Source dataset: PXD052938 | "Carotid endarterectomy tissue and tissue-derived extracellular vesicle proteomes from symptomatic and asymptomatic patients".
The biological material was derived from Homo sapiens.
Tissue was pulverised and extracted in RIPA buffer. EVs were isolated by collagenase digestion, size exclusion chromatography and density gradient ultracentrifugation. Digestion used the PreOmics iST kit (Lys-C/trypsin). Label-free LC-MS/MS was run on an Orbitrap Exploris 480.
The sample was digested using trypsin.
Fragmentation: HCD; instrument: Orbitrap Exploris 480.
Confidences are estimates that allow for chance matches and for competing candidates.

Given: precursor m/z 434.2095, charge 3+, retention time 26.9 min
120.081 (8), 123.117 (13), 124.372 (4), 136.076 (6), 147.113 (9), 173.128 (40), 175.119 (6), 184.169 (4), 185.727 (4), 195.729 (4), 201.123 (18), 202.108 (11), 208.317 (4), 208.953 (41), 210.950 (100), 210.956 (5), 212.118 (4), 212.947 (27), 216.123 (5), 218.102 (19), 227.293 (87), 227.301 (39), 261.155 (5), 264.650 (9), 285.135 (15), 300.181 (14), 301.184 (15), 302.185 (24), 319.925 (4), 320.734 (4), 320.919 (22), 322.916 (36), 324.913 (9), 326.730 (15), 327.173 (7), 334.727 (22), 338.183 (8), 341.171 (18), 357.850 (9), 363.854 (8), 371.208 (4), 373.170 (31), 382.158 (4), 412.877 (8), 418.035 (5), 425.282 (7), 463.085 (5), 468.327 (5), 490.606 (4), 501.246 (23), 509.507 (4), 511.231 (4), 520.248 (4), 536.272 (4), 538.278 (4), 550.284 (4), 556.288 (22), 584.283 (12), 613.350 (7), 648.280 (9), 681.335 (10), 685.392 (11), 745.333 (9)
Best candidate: FHSLAPM[Oxidation]YYR (prob. 99%)
Modifications: oxidation on M7
Elemental formula: C61H85N15O15S
Calculated mass: 1299.6070 Da
Precursor mass error: -0.3 ppm
Explained intensity: 22%
Backbone bonds with an ion: 6 of 9
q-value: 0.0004
Protein match: Ras-related protein Rab-31 (RAB31, Q13636)
Measured neutral mass: 1299.607 Da
Order not shown by the fragments: F1-H2, S3-A5
Identified fragments: imm(F) (120.081) | imm(Y) (136.076) | y1 (175.119) | b2 (285.135) | b6++ (327.173) | y2 (338.183) | y5-CH4SO++ (341.171) | y5++ (373.170) | prec-CH4SO+++ (412.877) | y3 (501.246) | b5-H2O (538.278) | b5 (556.288) | y4-CH4SO (584.283) | y4 (648.280) | y5-CH4SO (681.335) | y5 (745.333)